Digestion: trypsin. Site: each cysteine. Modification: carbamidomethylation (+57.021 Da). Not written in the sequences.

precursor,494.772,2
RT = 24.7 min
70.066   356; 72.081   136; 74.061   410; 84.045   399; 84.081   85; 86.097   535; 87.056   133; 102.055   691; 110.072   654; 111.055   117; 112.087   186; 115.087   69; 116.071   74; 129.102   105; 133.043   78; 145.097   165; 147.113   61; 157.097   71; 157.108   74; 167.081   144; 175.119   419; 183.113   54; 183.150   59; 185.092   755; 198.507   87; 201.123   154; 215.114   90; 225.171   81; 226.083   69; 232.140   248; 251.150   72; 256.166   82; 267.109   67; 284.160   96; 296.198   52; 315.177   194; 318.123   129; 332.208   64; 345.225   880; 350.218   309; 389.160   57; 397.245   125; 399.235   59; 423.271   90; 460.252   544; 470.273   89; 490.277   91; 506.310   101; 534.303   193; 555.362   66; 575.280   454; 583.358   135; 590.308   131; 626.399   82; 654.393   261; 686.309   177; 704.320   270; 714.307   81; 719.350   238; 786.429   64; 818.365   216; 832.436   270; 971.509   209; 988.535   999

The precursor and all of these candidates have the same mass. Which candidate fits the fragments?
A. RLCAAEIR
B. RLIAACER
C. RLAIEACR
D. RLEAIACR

Answer: D
A count of matched b and y ions gives 3 for A, 3 for B, 5 for C and 8 for D.

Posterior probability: 99%
Matched peaks:
y1: 175.119
y5: 590.308
y6: 719.350
y7: 832.436
b3: 399.235
b4: 470.273
b5: 583.358
b6: 654.393
y1-H2O: 157.108
y2-NH3: 318.123
y3-NH3: 389.160
a5: 555.362
a6: 626.399
prec: 988.535
Imm-E-H2O: 84.045
Imm-L/I: 86.097
Imm-E: 102.055
Imm-R-NH3: 112.087
Imm-C(cam): 133.043